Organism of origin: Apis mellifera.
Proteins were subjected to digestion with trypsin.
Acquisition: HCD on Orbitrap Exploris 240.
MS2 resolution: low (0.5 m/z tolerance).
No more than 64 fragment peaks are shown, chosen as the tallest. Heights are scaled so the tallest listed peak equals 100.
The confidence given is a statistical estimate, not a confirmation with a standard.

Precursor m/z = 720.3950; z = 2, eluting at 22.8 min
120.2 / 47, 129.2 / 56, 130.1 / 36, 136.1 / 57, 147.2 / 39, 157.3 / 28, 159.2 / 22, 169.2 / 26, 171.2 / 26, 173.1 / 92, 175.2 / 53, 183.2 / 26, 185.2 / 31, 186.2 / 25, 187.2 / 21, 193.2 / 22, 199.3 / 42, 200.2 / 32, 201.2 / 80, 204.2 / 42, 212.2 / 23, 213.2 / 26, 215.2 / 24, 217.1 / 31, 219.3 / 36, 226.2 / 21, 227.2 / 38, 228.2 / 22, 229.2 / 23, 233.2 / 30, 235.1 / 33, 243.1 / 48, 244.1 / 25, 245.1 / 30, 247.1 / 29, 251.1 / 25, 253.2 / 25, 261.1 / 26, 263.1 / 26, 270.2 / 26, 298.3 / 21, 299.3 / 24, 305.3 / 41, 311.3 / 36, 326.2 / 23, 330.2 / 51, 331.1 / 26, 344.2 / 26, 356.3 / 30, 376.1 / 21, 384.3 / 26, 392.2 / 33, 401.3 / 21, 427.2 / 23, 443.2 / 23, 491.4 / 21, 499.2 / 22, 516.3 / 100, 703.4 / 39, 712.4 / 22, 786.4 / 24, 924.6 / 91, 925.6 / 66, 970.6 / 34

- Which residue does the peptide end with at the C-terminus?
  Lysine, i.e. K.

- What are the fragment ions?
  y1 147.2 | y2 204.2 | y3 305.3 | y5 516.3 | b2 201.2 | b3 330.2 | b4 443.2 | b8 924.6 | y1-H2O 129.2 | y4-H2O 401.3 | b2-H2O 183.2 | a2 173.1 | y5-NH3 or y9²⁺ 499.2 | b8 iso1 925.6

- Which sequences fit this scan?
  #1 SLELLRPDPNTGK [99%]

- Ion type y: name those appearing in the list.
  y1, y2, y3 and y5.

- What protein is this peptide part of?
  Splicing factor 3B subunit 3 (LOC550935, A0A7M7MQU9), residues 37 to 49.

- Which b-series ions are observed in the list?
  b2, b3, b4 and b8.